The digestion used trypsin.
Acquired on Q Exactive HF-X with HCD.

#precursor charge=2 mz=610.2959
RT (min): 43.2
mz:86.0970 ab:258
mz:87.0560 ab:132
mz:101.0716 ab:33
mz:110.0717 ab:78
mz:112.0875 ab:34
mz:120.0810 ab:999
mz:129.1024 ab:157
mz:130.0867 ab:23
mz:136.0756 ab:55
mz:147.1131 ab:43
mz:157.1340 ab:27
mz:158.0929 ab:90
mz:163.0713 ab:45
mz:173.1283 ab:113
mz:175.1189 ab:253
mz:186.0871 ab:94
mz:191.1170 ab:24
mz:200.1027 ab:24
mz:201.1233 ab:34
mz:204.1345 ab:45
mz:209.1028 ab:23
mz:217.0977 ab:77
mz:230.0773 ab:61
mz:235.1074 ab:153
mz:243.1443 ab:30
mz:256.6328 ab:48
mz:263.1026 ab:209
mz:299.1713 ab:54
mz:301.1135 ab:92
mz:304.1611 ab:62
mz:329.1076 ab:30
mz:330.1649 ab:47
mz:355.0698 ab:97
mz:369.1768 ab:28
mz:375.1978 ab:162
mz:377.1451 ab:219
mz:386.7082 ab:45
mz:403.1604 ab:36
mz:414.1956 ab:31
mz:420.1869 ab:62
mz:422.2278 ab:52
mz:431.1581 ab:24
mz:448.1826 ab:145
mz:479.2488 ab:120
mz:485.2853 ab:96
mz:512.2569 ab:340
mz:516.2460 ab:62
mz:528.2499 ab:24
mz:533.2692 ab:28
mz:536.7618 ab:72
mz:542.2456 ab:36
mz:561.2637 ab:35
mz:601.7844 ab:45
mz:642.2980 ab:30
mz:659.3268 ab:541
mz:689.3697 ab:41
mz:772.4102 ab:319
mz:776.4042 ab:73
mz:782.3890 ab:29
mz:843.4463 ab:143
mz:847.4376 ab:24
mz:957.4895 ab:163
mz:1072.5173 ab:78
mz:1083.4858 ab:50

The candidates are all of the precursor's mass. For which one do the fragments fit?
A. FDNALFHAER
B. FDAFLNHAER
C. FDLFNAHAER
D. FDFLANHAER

Candidate A. b and y ions matched in the spectrum: 18 for A, 9 for B, 9 for C and 9 for D.

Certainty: 99%
Peak assignments: y_1 at 175.12, y_2 at 304.16, y_3 at 375.20, y_4 at 512.26, y_5 at 659.33, y_5²⁺ at 330.16, y_6 at 772.41, y_6²⁺ at 386.71, y_7 at 843.45, y_7²⁺ at 422.23, y_8 at 957.49, y_8²⁺ at 479.25, y_9 at 1072.52, y_9²⁺ at 536.76, b_2 at 263.10, b_3 at 377.15, b_4 at 448.18, b_5 at 561.26, y_1-NH3 at 158.09, y_5-NH3 at 642.30, y_9-NH3²⁺ at 528.25, b_4-NH3 at 431.16, b_7-H2O²⁺ at 414.20, a_2 at 235.11, a_4 at 420.19, a_5 at 533.27, p-NH3²⁺ at 601.78, int(NA) at 186.09, int(HA) at 209.10, int(DN) at 230.08, int(NAL) at 299.17, int(DNA) at 301.11, imm L/I at 86.10, imm N at 87.06, imm H at 110.07, imm R-NH3 at 112.09, imm F at 120.08